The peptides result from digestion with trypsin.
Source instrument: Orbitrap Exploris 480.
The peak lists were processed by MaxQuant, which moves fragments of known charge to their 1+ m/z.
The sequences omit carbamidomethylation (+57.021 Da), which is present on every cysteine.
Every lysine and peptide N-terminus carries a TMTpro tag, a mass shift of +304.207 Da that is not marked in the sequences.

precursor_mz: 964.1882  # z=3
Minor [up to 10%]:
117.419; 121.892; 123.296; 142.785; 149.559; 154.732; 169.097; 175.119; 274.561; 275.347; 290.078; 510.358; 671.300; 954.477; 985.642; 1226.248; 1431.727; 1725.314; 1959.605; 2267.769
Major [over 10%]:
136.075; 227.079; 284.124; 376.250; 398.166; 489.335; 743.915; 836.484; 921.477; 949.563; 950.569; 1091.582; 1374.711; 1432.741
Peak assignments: immonium Y (136.075) | internal PA (169.097) | y1 (175.119) | internal PAD (284.124) | b1 (376.250) | internal PADN (398.166) | b2 (489.335) | b5 (836.484) | y7 (921.477) | b6 (949.563) | b6 M+1 (950.569) | y9 (1091.582) | y11 (1374.711) | y12 (1431.727)
Top hit: AIPSYLPADNLGPWGIYLQQVDR, highly likely
Modified residues: only the fixed ones
Precursor error: +2.7 ppm
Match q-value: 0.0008
Order taken from the database: P3-Y5, P7-L11, P13-W14, G15-I16, Y17-D22